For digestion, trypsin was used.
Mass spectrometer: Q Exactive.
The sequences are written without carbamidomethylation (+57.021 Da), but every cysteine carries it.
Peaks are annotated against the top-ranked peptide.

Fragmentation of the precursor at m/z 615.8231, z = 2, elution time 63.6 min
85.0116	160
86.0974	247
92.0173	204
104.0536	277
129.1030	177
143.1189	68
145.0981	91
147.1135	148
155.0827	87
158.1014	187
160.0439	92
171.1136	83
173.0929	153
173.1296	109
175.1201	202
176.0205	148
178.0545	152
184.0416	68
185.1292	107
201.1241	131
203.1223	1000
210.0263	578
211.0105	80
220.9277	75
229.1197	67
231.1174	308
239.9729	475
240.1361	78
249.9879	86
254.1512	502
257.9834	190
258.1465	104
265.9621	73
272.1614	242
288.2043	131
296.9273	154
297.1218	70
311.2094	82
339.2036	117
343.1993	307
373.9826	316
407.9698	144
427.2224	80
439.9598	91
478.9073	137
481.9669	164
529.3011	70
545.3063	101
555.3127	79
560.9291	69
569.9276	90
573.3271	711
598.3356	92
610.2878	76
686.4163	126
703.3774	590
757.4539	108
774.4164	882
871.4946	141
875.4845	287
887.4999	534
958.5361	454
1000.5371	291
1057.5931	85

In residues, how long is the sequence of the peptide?
It contains 11 residues.

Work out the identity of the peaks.
86.10 Imm-L/I, 104.05 Imm-M, 129.10 y1-H2O, 147.11 y1, 203.12 a2, 231.12 b2, 258.15 y2-H2O, 427.22 int(PTVE), 555.31 y5-H2O, 573.33 y5, 686.42 y6, 757.45 y7, 871.49 y8, 1000.54 y9

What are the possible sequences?
MVENALPTVEK
Confidence: high
Likely co-fragmented peptide: ATVALASAQELR (2+, m/z 615.35): 173.09 b2, 175.12 y1, 272.16 b3, 288.20 y2, 343.20 b4, 545.31 y4, 703.38 y6, 774.42 y7, 887.50 y8, 958.54 y9